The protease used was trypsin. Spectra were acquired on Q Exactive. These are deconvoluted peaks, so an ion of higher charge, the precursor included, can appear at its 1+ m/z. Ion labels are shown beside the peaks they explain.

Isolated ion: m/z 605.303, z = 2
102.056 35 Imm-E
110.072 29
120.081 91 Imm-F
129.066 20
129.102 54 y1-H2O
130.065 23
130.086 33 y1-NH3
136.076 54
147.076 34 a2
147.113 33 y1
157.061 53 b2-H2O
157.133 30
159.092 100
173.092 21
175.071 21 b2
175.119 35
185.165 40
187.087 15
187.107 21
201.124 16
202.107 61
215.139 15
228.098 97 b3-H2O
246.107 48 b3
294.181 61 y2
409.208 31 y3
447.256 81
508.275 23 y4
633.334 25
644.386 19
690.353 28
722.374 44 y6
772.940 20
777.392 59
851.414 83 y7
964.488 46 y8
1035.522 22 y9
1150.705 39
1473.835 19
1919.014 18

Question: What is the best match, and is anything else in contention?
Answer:
1) SSALEDVVDFK - 0.99

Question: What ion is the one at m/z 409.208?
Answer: m/z 409.208 is assigned as y3, that is, the last 3 residues (DFK), charge 1+.